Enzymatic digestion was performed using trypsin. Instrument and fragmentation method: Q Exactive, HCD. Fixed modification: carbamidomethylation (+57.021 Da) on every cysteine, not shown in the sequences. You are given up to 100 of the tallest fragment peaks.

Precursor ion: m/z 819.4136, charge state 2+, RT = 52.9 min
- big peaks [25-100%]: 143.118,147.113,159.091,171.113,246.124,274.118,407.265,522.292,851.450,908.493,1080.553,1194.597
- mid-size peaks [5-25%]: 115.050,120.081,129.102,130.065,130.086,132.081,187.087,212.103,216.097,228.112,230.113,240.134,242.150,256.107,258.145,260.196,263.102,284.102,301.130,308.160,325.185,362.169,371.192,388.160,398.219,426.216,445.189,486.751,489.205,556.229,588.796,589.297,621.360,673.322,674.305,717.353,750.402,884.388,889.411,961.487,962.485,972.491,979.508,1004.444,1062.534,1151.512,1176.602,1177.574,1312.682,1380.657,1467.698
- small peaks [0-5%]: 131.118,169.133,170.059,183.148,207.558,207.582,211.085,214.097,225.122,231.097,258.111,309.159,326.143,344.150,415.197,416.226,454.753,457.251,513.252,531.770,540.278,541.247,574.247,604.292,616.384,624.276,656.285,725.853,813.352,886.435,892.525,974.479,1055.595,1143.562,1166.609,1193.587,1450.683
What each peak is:
147.113 y1 +K
260.196 y2 +L
407.265 y3 +F
522.292 y4 +D
621.360 y5 +V
750.402 y6 +E
851.450 y7 +T
979.508 y8 +Q
1080.553 y9 +T
1194.597 y10 +N
1467.698 y12 +SW
171.113 b2 +GI
258.145 b3 +S
129.102 y1-H2O
130.086 y1-NH3
962.485 y8-NH3
531.770 y9-H2O²⁺
1177.574 y10-NH3
588.796 y10-H2O²⁺
1450.683 y12-NH3
240.134 b3-H2O
426.216 b4-H2O
143.118 a2
212.103 TQ-H2O internal
216.097 NT internal
230.113 TQ internal
231.097 TE internal
246.124 SW-CO internal
256.107 SW-H2O internal
263.102 DF internal
274.118 SW internal
301.130 WN internal
362.169 VDF internal
388.160 SWN internal
445.189 TEVD internal
489.205 SWNT internal
120.081 imm F
159.091 imm W
589.297 y10-H2O²⁺ M+1
Possible identities:
1. GISWNTQTEVDFLK, 0.99
Elemental formula: C74H112N18O24 | Precursor mass error: +1.8 ppm | Matched intensity: 67% | Stretches of unproven order: G1-I2